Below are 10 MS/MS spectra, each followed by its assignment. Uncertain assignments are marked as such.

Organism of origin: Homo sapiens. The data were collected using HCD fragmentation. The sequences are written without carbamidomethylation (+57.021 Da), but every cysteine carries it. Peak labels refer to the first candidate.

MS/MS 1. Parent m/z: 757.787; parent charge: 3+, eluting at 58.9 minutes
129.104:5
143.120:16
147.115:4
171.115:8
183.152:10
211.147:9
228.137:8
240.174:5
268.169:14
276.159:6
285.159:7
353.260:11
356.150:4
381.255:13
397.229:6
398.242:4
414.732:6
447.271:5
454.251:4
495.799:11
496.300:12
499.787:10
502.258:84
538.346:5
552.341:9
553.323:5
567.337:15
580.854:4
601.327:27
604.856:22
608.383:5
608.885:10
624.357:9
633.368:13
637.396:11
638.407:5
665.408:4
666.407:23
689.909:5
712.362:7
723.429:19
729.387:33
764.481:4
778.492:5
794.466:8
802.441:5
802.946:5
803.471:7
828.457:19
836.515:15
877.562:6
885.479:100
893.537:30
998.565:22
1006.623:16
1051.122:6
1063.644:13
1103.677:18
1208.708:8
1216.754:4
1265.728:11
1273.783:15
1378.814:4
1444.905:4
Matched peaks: 129.10 is y1-H2O; 143.12 is a2; 147.12 is y1; 171.12 is b2; 240.17 is a3; 268.17 is b3; 276.16 is y2; 353.26 is a4; 381.26 is b4; 397.23 is internal PLW; 398.24 is internal QVLG; 496.30 is internal PLWV; 567.34 is b5; 624.36 is internal PLWVQ; 638.41 is a6; 666.41 is b6; 723.43 is internal PLWVQV; 794.47 is b7; 893.54 is b8; 1006.62 is b9; 1063.64 is b10; 1273.78 is b12
Peptide call: GIPLWVQVLGPLIGVQ[Deamidated]VPKEK
Probability: 65%
Not ruled out: GIPLWVQVLGPLIGVQVPKEK via the M+1 peak - 35%
Observed mass: 2270.339 Da

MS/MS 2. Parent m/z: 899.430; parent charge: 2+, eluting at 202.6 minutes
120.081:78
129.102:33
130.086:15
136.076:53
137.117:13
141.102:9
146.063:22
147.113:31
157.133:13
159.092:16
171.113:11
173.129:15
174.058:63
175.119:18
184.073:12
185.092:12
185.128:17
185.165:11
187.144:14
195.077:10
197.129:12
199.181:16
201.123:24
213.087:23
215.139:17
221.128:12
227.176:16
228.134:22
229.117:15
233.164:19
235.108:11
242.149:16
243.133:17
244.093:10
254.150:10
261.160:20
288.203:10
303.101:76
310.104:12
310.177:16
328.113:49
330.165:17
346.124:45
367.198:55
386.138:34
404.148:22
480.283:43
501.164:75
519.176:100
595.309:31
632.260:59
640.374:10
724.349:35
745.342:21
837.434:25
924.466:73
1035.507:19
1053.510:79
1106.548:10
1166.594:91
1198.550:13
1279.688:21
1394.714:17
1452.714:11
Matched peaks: 129.10 is y1-H2O; 130.09 is y1-NH3; 136.08 is imm. Y; 146.06 is a1; 147.11 is y1; 171.11 is internal LG; 173.13 is internal SL-CO; 174.06 is b1; 199.18 is internal IL-CO; 201.12 is internal SL; 215.14 is internal LE-CO; 227.18 is internal IL; 229.12 is internal DI; 243.13 is internal LE; 303.10 is b2; 310.18 is y2; 328.11 is internal ETD-H2O; 330.17 is internal TDI; 346.12 is internal ETD; 367.20 is y3; 386.14 is b3-H2O; 404.15 is b3; 480.28 is y4; 501.16 is b4-H2O; 519.18 is b4; 595.31 is y5; 632.26 is b5; 724.35 is y6; 745.34 is b6; 837.43 is y7; 924.47 is y8; 1035.51 is y9-H2O; 1053.51 is y9; 1166.59 is y10; 1279.69 is y11; 1394.71 is y12
Peptide call: [Acetyl]-METDILESLEDLGYK
Probability: 99%
Not ruled out: none
Explained intensity: 75%
Observed mass: 1796.845 Da
Stretches of unproven order: none

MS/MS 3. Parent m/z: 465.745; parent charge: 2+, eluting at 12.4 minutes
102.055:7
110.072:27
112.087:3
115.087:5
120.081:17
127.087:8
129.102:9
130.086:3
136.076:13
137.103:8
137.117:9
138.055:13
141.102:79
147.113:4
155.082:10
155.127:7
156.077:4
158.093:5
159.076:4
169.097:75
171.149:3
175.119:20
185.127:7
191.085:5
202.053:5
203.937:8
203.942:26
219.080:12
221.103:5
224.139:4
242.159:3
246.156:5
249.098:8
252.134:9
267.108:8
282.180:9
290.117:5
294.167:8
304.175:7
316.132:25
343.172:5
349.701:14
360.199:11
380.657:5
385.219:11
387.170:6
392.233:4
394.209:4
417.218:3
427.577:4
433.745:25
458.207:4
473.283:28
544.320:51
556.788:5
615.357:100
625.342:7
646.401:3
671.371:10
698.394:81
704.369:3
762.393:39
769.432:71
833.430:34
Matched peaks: 112.09 is imm. R-NH3; 141.10 is a2; 158.09 is y1-NH3; 169.10 is b2; 175.12 is y1; 185.13 is internal AI; 191.09 is internal AM[Oxidation]-CO; 219.08 is internal AM[Oxidation]; 246.16 is y2; 252.13 is b3-CH4SO; 290.12 is internal AM[Oxidation]A; 316.13 is b3; 343.17 is y3-NH3; 360.20 is y3; 385.22 is y8-CH4SO++; 387.17 is b4; 394.21 is b5-CH4SO; 417.22 is y8++; 433.75 is prec-CH4SO++; 458.21 is b5; 473.28 is y4; 544.32 is y5; 615.36 is y6; 698.39 is y7-CH4SO; 762.39 is y7; 769.43 is y8-CH4SO; 833.43 is y8
Peptide call: PAM[Oxidation]AAINAR
Probability: 99%
Not ruled out: none
Explained intensity: 71%
Observed mass: 929.475 Da
Stretches of unproven order: none

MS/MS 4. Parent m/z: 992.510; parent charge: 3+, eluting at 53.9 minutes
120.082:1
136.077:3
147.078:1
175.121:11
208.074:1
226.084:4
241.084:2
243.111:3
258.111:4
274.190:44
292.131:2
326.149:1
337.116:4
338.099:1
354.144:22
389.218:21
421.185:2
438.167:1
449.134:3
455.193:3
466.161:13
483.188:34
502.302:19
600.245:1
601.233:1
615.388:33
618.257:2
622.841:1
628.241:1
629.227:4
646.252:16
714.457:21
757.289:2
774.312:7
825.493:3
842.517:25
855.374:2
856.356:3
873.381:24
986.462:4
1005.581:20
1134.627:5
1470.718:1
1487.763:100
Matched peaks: 136.08 is imm. Y; 175.12 is y1; 243.11 is internal QN; 258.11 is internal QE; 274.19 is y2; 292.13 is internal YQ; 389.22 is y3; 502.30 is y4; 615.39 is y5; 622.84 is y10-H2O++; 714.46 is y6; 825.49 is y7-NH3; 842.52 is y7; 1005.58 is y8; 1134.63 is y9; 1487.76 is y12-NH3
Peptide call: SQLAEIRCDLERQNQEYQVLLDVR
Probability: 90%
Not ruled out: none
Explained intensity: 66%
Observed mass: 2974.508 Da
Stretches of unproven order: S1-Q15

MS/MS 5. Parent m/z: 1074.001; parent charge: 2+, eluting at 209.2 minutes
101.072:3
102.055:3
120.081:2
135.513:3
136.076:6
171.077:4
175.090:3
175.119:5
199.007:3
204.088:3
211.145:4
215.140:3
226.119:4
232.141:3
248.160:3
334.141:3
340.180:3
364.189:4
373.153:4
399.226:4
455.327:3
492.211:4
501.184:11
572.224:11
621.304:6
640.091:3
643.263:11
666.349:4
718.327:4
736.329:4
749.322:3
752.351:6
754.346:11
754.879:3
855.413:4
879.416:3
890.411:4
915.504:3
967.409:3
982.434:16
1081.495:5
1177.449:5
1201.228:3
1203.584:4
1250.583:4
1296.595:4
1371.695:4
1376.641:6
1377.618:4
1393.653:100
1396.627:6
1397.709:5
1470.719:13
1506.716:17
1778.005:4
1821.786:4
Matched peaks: 101.07 is imm. Q; 102.06 is imm. E; 120.08 is imm. F; 136.08 is imm. Y; 175.09 is a2; 175.12 is y1; 211.15 is internal LP; 232.14 is y2; 373.15 is b4-H2O; 621.30 is y5; 736.33 is b7-H2O; 752.35 is y6; 754.35 is b7; 982.43 is y8; 1081.50 is y9; 1296.60 is y11; 1376.64 is y12-NH3; 1377.62 is b13-H2O; 1393.65 is y12; 1506.72 is y13
Peptide call: MASTSYLPSQVTEMFNQGR
Probability: 99%
Not ruled out: none
Explained intensity: 56%
Observed mass: 2145.987 Da
Stretches of unproven order: M1-Y6, S9-Q10, T12-E13, F15-Q17

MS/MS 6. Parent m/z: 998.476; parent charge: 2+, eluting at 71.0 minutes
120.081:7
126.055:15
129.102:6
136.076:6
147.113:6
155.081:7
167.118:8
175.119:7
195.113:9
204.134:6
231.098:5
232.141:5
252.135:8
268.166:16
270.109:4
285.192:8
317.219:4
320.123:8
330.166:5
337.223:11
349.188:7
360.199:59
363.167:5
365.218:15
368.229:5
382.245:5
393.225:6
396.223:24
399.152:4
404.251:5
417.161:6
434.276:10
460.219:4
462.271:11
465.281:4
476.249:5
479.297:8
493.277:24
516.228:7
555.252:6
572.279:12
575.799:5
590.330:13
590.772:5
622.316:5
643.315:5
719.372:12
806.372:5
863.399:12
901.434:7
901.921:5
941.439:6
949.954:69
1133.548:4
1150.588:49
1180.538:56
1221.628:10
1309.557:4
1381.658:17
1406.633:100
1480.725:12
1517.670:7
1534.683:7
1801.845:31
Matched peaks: 136.08 is imm. Y; 155.08 is internal PG; 167.12 is a2; 175.12 is y1; 195.11 is b2; 232.14 is y2; 252.14 is internal PPG; 268.17 is internal PGL; 349.19 is b4; 360.20 is y3; 365.22 is internal PPGL; 396.22 is internal PGLQ; 434.28 is a5; 462.27 is b5; 493.28 is internal PPGLQ; 555.25 is y5-NH3; 572.28 is y5; 590.33 is b6; 590.77 is y11++; 622.32 is internal PGLQPE; 643.32 is y6; 806.37 is y7; 863.40 is y8; 901.43 is y17++; 941.44 is y18-NH3++; 949.95 is y18++; 1180.54 is y11; 1406.63 is y13; 1517.67 is y14-NH3; 1534.68 is y14; 1801.85 is y17
Peptide call: PPPGLQPEPGYGYAPN[Deamidated]QGR
Probability: 85%
Not ruled out: none
Explained intensity: 68%
Observed mass: 1994.937 Da
Stretches of unproven order: P3-G4, P7-E8, P9-Y11, P15-N16

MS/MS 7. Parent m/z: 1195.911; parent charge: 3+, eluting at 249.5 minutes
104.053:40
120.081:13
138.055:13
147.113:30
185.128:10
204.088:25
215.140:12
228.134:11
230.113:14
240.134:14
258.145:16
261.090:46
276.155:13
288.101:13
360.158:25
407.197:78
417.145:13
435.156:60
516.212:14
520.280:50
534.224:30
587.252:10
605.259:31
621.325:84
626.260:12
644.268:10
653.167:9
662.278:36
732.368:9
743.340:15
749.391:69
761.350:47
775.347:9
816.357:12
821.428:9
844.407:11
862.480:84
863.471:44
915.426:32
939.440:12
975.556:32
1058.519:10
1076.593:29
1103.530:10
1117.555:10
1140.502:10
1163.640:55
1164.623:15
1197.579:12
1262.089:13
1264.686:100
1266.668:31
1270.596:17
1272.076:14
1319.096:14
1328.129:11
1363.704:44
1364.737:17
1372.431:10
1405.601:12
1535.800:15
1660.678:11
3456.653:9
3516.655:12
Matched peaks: 104.05 is imm. M; 147.11 is y1; 185.13 is internal AL; 215.14 is internal TI; 228.13 is internal VAG; 230.11 is internal QT; 258.15 is y2-H2O; 261.09 is internal ME; 276.16 is y2; 407.20 is y3; 520.28 is y4; 621.33 is y5; 732.37 is y6-NH3; 749.39 is y6; 862.48 is y7; 975.56 is y8; 1076.59 is y9; 1163.64 is y10; 1264.69 is y11; 1535.80 is y14
Peptide call: [Acetyl]-MEVAGVTALACGM[Oxidation]IAVGSCNGDVTSTILQTIMEK
Probability: 80%
Not ruled out: [Acetyl]-M[Oxidation]EVAGVTALACGMIAVGSCNGDVTSTILQTIMEK - 5%
Observed mass: 3584.711 Da

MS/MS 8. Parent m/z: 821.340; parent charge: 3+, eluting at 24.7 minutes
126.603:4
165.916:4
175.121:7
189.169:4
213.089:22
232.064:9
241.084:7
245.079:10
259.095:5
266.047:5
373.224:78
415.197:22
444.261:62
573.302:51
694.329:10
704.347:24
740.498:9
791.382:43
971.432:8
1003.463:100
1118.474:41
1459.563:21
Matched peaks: 175.12 is y1; 213.09 is internal DP; 241.08 is b2-H2O; 245.08 is internal ED; 259.10 is b2; 373.22 is y3; 415.20 is b3; 444.26 is y4; 573.30 is y5; 694.33 is b6-H2O; 704.35 is y6; 791.38 is y7; 1003.46 is y9; 1459.56 is b13
Peptide call: EERPAEDGSDEEDPDSMEAPTR
Probability: 90%
Not ruled out: none
Explained intensity: 85%
Observed mass: 2460.998 Da
Stretches of unproven order: P4-D13, P14-D15, P20-T21

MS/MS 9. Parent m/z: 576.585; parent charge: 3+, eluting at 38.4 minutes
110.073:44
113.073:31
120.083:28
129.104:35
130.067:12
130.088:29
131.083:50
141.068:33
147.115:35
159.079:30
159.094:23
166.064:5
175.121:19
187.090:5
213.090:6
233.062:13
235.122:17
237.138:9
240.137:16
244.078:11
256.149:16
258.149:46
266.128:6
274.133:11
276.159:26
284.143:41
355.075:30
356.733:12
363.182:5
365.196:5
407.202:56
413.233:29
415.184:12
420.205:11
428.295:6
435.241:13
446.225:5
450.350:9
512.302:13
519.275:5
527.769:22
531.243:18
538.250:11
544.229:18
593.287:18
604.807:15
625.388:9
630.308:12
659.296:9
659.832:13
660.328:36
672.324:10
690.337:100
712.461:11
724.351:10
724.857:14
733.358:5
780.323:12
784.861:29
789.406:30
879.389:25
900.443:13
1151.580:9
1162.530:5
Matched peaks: 110.07 is imm. H; 129.10 is y1-H2O; 130.09 is y1-NH3; 147.12 is y1; 159.09 is imm. W; 235.12 is internal PH; 244.08 is b2-H2O; 256.15 is internal PW-CO; 258.15 is y2-H2O; 266.13 is internal HQ; 276.16 is y2; 284.14 is internal PW; 363.18 is internal PHQ; 365.20 is internal HQV; 407.20 is y3; 415.18 is internal PWM; 420.21 is internal QGPH; 446.23 is y11+++; 527.77 is y8++; 544.23 is internal PWME; 593.29 is y4; 604.81 is y10++; 659.83 is y11-H2O++; 660.33 is y11-NH3++; 672.32 is y5-H2O; 690.34 is y5; 724.35 is y12-H2O++; 724.86 is y12-H2O++ iso1; 733.36 is y12++; 789.41 is y6; 900.44 is y7-NH3; 1151.58 is y9
Peptide call: TCEQGPHQVPWMEK via the M+1 peak
Probability: 85%
Not ruled out: TCEQ[Deamidated]GPHQVPWMEK - 5%
Explained intensity: 58%
Observed mass: 1726.733 Da (M+1 peak)
Stretches of unproven order: T1-C2, H7-Q8

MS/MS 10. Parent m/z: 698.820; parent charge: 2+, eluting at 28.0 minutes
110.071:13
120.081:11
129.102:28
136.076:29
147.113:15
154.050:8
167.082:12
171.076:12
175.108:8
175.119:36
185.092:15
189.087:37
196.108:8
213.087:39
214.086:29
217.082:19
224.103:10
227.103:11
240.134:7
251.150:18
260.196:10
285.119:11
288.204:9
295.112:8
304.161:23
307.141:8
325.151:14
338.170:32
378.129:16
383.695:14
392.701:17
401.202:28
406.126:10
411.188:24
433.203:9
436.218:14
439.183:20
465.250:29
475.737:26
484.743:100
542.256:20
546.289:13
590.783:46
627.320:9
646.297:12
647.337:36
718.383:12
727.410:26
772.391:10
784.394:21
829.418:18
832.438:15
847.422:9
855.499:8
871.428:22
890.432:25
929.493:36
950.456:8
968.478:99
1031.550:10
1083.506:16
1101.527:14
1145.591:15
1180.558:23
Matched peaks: 110.07 is imm. H; 167.08 is internal PS-H2O; 175.12 is y1; 185.09 is internal PS; 189.09 is a2; 213.09 is internal PD; 217.08 is b2; 227.10 is internal EP; 304.16 is y2; 383.70 is y6-H2O++; 392.70 is y6++; 433.20 is y3; 436.22 is y7++; 439.18 is internal EPDP; 475.74 is y8-H2O++; 484.74 is y8++; 542.26 is y9++; 546.29 is y4; 590.78 is y10++; 646.30 is y11-H2O++; 647.34 is y5; 784.39 is y6; 871.43 is y7; 968.48 is y8; 1083.51 is y9; 1180.56 is y10
Peptide call: SEPDPSHTLEER
Probability: 99%
Not ruled out: none
Explained intensity: 55%
Observed mass: 1395.625 Da
Stretches of unproven order: S1-E2